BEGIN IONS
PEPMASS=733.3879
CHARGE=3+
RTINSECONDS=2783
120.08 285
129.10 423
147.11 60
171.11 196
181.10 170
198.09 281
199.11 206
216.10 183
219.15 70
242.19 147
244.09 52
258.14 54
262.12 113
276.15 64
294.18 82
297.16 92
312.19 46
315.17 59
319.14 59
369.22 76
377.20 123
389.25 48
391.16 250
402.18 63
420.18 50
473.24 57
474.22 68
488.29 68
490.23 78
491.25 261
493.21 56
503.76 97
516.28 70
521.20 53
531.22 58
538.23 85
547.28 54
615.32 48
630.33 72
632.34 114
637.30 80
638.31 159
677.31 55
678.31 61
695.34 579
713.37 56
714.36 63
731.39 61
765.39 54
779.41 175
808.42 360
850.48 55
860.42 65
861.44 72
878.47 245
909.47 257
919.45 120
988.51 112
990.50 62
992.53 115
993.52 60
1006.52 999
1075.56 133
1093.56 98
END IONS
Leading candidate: LKFNEFVNTVPTIGFNTEK (0.99)
Modified residues: none
Elemental formula: C102H156N24O30
Theoretical neutral mass: 2197.1419 Da
Mass error: -0.0 ppm
Peak assignments: 147.11 y1+; 276.15 y2+; 377.20 y3+; 491.25 y4+; 638.31 y5+; 695.34 y6+; 808.42 y7+; 909.47 y8+; 1006.52 y9+; 503.76 y9++; 242.19 b2+; 389.25 b3+; 632.34 b5+; 779.41 b6+; 878.47 b7+; 992.53 b8+; 1093.56 b9+; 129.10 y1-H2O+; 258.14 y2-H2O+; 473.24 y4-H2O+; 474.22 y4-NH3+; 678.31 y6-NH3+; 988.51 y9-H2O+; 615.32 b5-NH3+; 1075.56 b9-H2O+; 850.48 a7+; 171.11 internal IG; 181.10 internal PT-H2O; 198.09 internal NT-H2O; 199.11 internal PT; 216.10 internal NT; 244.09 internal NE; 262.12 internal FN; 294.18 internal PTI-H2O; 297.16 internal VNT-H2O; 312.19 internal PTI; 315.17 internal VNT; 319.14 internal GFN; 369.22 internal PTIG; 391.16 internal FNE; 420.18 internal GFNT; 490.23 internal NEFV; 516.28 internal PTIGF; 538.23 internal FNEF; 630.33 internal PTIGFN; 120.08 imm(F)

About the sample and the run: Conditions of this sample: run type: standard. The spectra were recorded with HCD fragmentation. No biological sample was used; the peptides were synthesised.